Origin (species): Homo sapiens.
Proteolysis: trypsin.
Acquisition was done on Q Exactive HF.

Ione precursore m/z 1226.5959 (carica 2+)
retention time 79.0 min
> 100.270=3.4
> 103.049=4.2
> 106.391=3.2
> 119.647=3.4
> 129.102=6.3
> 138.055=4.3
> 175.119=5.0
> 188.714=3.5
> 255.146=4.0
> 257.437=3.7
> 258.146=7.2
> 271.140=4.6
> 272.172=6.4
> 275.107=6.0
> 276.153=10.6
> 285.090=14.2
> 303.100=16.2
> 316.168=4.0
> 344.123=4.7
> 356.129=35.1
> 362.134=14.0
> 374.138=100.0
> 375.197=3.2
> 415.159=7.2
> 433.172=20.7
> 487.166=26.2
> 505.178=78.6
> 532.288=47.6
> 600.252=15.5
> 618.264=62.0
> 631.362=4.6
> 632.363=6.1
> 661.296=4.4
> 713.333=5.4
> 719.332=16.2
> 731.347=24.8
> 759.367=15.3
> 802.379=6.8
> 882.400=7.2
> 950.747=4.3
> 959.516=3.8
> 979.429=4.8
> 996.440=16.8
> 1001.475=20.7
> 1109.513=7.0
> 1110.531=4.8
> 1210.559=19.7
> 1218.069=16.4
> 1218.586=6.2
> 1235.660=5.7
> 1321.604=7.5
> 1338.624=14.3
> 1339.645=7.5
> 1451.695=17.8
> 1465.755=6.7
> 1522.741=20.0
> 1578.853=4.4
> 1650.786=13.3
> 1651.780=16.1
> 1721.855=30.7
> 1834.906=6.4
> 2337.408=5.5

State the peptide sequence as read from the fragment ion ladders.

The precursor appears at m/z 1226.5959 with charge 2+; its neutral mass is 2451.177 Da.

From the C-terminus, the y series, with water plus one proton (19.018) as its origin:
y2 276.153: +257.135 = a mass that would fit A + W, or E + K, or R + T
y? 719.332: +443.179 = a stretch that the mass alone does not identify
y? 882.400: +163.068 = Y
y? 996.440: +114.040 = N
y? 1109.513: +113.073 = L/I
y? 1210.559: +101.046 = T
y? 1338.624: +128.065 = Q
y? 1451.695: +113.071 = L/I
y? 1522.741: +71.046 = A
y? 1650.786: +128.045 = Q
y? 1834.906: +184.120 = a mass that would fit A + L/I
From the last y ion to the intact peptide (MH+): 617.28 = a stretch that the mass alone does not identify

Take a proton (1.007) as the start and read the b series from the N-terminus:
b? 303.100: +302.093 = a stretch that the mass alone does not identify
b? 374.138: +71.038 = A
b? 505.178: +131.040 = M
b? 618.264: +113.086 = L/I
b? 731.347: +113.083 = L/I
b? 802.379: +71.032 = A
b? 1001.475: +199.096 = a mass that would fit A + Q

Partial sequence: <302.093>AMLLAQALQTLNY<443.179><257.135>. L = Leu or Ile.

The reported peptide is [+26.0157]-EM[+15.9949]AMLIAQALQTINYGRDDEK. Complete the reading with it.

- [+26.0157]-EM[+15.9949]: calculated 302.094, observed 302.093
- GRDD: calculated 443.176, observed 443.179
- EK: calculated 257.138, observed 257.135
Its calculated mass is 2451.177 Da, and the precursor gives 2451.177.

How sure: 0.90
Ions assigned: 129.102 = y_1-H2O | 258.146 = y_2-H2O | 271.140 = int. AQA | 275.107 = a_2 | 276.153 = y_2 | 285.090 = b_2-H2O | 303.100 = b_2 | 316.168 = int. AML | 356.129 = b_3-H2O | 374.138 = b_3 | 487.166 = b_4-H2O | 505.178 = b_4 | 600.252 = b_5-H2O | 618.264 = b_5 | 661.296 = y_11-NH3(2+) | 713.333 = b_6-H2O | 719.332 = y_6 | 731.347 = b_6 | 802.379 = b_7 | 882.400 = y_7 | 979.429 = y_8-NH3 | 996.440 = y_8 | 1001.475 = b_9 | 1109.513 = y_9 | 1210.559 = y_10 | 1218.069 = p-NH3(2+) | 1321.604 = y_11-NH3 | 1338.624 = y_11 | 1451.695 = y_12 | 1522.741 = y_13 | 1650.786 = y_14 | 1651.780 = y_14 iso1 | 1721.855 = y_15 | 1834.906 = y_16